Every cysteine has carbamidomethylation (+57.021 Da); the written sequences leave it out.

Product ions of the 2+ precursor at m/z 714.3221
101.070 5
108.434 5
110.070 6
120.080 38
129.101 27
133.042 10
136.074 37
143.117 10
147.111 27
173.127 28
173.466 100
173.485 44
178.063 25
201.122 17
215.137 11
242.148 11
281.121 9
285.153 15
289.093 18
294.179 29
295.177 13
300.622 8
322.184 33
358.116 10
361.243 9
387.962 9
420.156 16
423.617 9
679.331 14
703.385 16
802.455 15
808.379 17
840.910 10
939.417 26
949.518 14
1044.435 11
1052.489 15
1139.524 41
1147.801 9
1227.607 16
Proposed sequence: CQSLMEELDFR
Estimated probability: 0.99
Not ruled out: none found
PTMs: only the fixed ones
Calculated mass: 1426.6221 Da
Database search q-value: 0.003
Neutral mass: 1426.630 Da
Order not fixed by the main ion series: C1-Q2, E7-D9, F10-R11
Assignments: 101.07 Imm-Q | 120.08 Imm-F | 133.04 a1 | 289.09 b2 | 322.18 y2 | 358.12 b3-H2O | 679.33 y5 | 808.38 y6 | 939.42 y7 | 1052.49 y8 | 1139.52 y9

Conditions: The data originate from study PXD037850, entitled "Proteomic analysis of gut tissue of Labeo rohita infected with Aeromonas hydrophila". The sample derives from Labeo rohita. Sample details: material: intestine tissue; treatment: vehicle (PBS injection); time: 48 hours post infection. The proteins had been digested by trypsin. The measurements used Orbitrap Fusion as the mass spectrometer and HCD for fragmentation.